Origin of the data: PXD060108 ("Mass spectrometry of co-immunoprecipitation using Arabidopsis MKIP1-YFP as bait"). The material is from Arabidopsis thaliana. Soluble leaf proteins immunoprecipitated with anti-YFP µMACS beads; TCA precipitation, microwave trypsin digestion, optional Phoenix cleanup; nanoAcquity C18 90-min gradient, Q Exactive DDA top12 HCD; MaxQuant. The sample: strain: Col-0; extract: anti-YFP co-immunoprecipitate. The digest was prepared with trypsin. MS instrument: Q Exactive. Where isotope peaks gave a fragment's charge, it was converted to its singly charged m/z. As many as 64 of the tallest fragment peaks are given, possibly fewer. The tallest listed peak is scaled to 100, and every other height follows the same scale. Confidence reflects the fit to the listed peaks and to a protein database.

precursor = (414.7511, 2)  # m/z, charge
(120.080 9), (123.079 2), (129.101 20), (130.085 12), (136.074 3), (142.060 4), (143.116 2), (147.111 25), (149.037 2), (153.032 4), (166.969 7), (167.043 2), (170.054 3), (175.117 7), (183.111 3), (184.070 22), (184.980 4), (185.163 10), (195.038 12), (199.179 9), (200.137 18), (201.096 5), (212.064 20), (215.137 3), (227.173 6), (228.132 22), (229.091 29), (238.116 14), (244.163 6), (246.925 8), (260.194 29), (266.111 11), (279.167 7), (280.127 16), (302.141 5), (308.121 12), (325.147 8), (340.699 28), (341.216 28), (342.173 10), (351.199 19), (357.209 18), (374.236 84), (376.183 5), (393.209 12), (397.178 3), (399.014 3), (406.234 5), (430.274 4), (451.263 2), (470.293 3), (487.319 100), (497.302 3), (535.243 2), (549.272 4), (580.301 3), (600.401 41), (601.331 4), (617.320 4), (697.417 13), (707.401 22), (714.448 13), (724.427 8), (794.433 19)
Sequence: NNLINLK - 99%
Modified residues: none
Elemental formula: C36H65N11O11
Precursor neutral mass: 827.488 Da
Peaks accounted for:
129.101 → y1-H2O
130.085 → y1-NH3
147.111 → y1
199.179 → int LI-CO
200.137 → int NL-CO
201.096 → a2
212.064 → b2-NH3
227.173 → int LI
228.132 → int NL
229.091 → b2
244.163 → y4(2+)
260.194 → y2
325.147 → b3-NH3
341.216 → int NLI
342.173 → b3
357.209 → y3-NH3
374.236 → y3
406.234 → p-NH3(2+)
470.293 → y4-NH3
487.319 → y4
600.401 → y5
697.417 → y6-NH3
714.448 → y6